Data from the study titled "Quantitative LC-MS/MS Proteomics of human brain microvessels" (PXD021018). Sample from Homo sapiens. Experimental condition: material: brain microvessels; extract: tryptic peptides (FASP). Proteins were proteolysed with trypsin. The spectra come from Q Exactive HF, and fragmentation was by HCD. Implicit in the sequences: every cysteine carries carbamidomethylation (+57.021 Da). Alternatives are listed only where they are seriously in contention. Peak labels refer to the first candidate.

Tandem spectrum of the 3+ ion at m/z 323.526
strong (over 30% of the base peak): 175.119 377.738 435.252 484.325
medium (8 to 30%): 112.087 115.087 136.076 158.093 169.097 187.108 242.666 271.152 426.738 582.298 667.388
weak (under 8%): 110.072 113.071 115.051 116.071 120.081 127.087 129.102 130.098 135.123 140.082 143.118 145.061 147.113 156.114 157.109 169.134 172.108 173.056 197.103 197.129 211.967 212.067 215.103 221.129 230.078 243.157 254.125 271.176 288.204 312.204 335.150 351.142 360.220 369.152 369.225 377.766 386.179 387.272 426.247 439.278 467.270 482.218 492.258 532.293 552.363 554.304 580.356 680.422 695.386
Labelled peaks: y1 = 175.119, y2 = 288.204, y3 = 387.272, y4 = 484.325, y4^2+ = 242.666, y7^2+ = 377.738, y8^2+ = 435.252, b2 = 215.103, b6 = 582.298, y1-18 = 157.109, y1-17 = 158.093, y2-17 = 271.176, y5-17^2+ = 312.204, y6-17 = 680.422, y7-17^2+ = 369.225, y8-17^2+ = 426.738, a2 = 187.108, a6 = 554.304, internal GG = 115.051, internal N(deam)G-28 = 145.061, internal PV-28 = 169.134, internal N(deam)G = 173.056, internal PV = 197.129, internal N(deam)GG = 230.078, internal GGR = 271.152, internal N(deam)GGR = 386.179, immonium R-17 = 112.087
Candidates, best first:
1. VN(deam)GGRPVLR | 99%
Chemical formula: C41H73N15O12
Calculated monoisotopic mass: 967.5563 Da
Intensity explained: 71%
Bond coverage: 6 of 8
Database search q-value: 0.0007
Protein: Basement membrane-specific heparan sulfate proteoglycan core protein (HSPG2, P98160)
Position in protein: 4029-4037
Protein's organism: Homo sapiens
Measured neutral mass: 967.556 Da
Order not shown by the fragments: G3-R5